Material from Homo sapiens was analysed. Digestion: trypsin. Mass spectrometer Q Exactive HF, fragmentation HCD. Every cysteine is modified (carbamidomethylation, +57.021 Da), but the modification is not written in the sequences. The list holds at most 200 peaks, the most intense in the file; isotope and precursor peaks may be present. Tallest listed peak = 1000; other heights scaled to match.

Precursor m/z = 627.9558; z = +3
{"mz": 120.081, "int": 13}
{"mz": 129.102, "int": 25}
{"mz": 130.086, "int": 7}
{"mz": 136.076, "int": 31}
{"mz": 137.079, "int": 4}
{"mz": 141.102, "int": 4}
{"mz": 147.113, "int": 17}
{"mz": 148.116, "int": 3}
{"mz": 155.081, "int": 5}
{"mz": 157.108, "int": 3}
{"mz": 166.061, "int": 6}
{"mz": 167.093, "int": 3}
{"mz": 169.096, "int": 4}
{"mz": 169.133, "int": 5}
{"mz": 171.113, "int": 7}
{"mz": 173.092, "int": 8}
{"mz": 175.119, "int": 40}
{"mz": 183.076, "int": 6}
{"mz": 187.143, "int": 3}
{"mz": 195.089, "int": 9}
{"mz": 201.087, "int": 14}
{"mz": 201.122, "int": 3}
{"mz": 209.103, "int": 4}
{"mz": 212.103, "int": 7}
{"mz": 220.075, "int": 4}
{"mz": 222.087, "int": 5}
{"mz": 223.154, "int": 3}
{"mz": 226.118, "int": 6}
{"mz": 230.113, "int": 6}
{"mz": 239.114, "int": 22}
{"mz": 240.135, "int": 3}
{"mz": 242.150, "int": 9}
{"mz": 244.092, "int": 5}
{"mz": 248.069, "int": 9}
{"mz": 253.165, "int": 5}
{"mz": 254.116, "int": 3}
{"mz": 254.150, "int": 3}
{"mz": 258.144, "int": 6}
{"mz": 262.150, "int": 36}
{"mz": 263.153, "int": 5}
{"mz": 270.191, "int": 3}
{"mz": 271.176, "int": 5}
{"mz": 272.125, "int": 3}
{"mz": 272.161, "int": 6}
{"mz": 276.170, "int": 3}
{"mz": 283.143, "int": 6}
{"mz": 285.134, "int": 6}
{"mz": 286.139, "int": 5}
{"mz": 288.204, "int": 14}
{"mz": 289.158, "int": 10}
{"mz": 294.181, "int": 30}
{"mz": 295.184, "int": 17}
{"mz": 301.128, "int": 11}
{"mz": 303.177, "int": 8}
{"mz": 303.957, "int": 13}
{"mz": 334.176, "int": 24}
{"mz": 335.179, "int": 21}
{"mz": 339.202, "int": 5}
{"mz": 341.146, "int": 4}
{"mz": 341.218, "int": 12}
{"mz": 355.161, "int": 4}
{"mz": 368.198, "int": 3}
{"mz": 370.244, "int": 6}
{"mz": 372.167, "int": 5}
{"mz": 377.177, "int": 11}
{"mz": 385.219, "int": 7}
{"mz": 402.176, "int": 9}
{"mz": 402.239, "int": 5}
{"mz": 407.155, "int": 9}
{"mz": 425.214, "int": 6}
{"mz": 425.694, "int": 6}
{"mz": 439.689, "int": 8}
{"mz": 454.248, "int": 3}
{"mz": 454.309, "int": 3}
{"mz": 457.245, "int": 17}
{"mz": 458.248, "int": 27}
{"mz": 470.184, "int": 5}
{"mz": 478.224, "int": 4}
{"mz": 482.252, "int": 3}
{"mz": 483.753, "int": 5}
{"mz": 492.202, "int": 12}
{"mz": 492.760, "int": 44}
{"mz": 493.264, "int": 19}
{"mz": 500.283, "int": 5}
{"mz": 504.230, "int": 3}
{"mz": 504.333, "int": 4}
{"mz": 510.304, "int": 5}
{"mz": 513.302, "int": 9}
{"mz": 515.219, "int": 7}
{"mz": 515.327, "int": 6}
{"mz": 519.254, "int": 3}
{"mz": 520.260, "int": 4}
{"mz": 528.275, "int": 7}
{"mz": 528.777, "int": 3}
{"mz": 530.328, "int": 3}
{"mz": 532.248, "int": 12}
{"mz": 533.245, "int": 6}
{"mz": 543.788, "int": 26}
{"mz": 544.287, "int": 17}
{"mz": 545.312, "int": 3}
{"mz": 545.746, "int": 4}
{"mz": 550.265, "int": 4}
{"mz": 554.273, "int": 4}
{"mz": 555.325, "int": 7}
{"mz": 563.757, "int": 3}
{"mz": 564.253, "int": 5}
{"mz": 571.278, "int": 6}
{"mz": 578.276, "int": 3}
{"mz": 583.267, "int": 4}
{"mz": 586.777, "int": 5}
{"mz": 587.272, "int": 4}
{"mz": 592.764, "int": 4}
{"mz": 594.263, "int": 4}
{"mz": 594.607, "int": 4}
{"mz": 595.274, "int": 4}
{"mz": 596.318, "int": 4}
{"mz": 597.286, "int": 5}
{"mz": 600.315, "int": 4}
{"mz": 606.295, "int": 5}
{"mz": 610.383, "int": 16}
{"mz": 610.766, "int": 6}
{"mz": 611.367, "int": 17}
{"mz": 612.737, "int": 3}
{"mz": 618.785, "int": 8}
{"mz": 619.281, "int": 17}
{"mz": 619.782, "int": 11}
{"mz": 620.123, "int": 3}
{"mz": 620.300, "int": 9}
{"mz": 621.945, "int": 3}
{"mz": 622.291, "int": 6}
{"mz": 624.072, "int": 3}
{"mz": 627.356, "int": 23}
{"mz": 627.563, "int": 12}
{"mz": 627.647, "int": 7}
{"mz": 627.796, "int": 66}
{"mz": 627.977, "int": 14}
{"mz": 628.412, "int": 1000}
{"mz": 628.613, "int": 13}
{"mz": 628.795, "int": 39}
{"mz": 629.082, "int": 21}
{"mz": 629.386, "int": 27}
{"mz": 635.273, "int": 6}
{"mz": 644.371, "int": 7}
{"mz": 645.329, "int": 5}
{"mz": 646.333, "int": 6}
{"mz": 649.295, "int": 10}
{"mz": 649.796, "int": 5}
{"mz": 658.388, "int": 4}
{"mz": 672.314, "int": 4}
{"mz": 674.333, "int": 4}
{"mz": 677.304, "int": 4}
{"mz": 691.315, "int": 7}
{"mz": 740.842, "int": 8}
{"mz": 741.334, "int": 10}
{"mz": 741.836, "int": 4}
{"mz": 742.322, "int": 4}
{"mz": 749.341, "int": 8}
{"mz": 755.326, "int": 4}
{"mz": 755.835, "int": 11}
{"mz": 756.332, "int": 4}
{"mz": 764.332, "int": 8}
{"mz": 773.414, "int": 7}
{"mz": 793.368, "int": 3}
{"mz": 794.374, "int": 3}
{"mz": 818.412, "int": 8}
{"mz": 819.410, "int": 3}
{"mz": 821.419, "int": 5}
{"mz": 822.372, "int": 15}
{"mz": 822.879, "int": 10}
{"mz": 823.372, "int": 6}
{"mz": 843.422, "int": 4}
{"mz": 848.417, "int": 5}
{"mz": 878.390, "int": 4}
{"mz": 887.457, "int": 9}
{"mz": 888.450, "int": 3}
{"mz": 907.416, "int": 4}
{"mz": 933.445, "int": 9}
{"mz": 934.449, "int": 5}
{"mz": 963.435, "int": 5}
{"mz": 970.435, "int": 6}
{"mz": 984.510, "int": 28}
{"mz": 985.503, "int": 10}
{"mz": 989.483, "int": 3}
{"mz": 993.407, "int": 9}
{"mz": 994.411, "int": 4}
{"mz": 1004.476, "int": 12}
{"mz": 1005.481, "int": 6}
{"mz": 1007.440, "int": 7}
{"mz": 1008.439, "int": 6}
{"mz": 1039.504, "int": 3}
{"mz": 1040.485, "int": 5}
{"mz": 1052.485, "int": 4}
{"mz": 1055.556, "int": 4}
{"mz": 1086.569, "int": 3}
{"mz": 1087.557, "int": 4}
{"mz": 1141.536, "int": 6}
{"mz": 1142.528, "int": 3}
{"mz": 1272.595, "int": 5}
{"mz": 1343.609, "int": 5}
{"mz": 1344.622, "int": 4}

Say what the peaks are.
y1 +R (175.119); y2 +L (288.204); y5 +LQE (658.388); y6 +C (818.412); y7 +D (933.445); y8 +A (1004.476); y9 +H (1141.536); y9^2 (571.278); y10 +M (1272.595); y11 +A (1343.609); y11^2 (672.314); y12^2 +H (740.842); y13^2 +Y (822.372); b2 +TH (239.114); b3 +Y (402.176); b7^2 (439.689); b10^2 +ADC (612.737); y1-H2O (157.108); y2-H2O (270.191); y2-NH3 (271.176); y4-NH3 (528.275); prec-H2O^3 (621.945); internal YHA (372.167); imm. Y (136.076); imm. Y+i (137.079); y6+i (819.410); y13^2+i (822.879); y7+i (934.449); y8+i (1005.481); y11+i (1344.622)

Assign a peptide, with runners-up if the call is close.
THYHAMHADCLQELR
Est. probability: 0.99